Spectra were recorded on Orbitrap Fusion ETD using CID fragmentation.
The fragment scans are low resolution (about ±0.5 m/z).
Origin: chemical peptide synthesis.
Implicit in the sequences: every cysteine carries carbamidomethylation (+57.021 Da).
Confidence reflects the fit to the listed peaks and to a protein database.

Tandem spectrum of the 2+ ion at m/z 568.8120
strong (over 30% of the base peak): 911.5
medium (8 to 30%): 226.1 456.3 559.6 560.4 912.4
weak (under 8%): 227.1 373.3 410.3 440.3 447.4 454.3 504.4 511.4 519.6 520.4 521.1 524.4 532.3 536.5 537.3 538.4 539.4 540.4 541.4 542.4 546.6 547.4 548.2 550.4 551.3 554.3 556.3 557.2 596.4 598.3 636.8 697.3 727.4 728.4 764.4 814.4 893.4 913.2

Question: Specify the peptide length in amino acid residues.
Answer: Residue count: 11.

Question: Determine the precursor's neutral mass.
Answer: The neutral mass is 1135.609 Da, from (m/z − 1.00728) × 2.

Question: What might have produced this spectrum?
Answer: PKPSEGTPAPR [0.99]

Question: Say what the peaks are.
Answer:
226.1 b2
440.3 y4
447.4 y9-H2O^2
456.3 y9^2
520.4 y10^2
539.4 b5
541.4 y5
542.4 y5 M+1
559.6 precursor-H2O^2
598.3 y6
697.3 b7
727.4 y7
728.4 y7 M+1
814.4 y8
893.4 y9-H2O
911.5 y9
912.4 y9 M+1

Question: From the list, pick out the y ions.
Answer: y4, y5, y6, y7, y8, y9 and y10.

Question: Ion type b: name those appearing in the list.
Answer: b2, b5 and b7.